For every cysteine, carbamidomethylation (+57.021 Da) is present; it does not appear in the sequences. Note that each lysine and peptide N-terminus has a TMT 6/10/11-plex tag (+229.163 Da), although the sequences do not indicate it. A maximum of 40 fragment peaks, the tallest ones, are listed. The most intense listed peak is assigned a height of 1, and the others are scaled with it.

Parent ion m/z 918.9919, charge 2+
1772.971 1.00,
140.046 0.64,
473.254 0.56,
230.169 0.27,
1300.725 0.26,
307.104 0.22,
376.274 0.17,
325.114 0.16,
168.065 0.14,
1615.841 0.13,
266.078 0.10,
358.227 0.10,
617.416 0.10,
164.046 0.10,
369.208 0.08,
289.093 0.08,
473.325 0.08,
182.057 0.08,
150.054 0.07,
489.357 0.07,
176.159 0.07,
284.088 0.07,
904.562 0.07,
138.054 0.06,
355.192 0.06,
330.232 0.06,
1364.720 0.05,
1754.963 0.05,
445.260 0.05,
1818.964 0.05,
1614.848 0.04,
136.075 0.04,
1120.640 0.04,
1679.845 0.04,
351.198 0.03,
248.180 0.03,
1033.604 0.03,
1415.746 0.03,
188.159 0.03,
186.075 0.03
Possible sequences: {"QDPM[Oxidation]SESSLGALK": "99%"}
Modified residues: oxidation on M4
Calculated mass: 1835.9705 Da
Error: -0.7 ppm
Cleavages seen: 8 of 12
Protein: Uncharacterized protein (NEMVEDRAFT_v1g248321, A7T095)
Organism: Nematostella vectensis
Neutral mass: 1835.969 Da
Interpreted peaks: tag ion = 230.169, a1 = 330.232, b1 = 358.227, y1 = 376.274, a2 = 445.260, b2 = 473.254, y2 = 489.357, y4 = 617.416, y7 = 904.562, y8 = 1033.604, y9 = 1120.640, y11-CH4SO = 1300.725, y11 = 1364.720, y12-CH4SO = 1415.746

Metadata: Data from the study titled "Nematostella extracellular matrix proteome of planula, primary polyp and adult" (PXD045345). Sampled organism(s): Nematostella vectensis. Sample conditions: material: decellularized mesoglea (extracellular matrix). Cleaved with trypsin. The spectra were recorded on Q Exactive.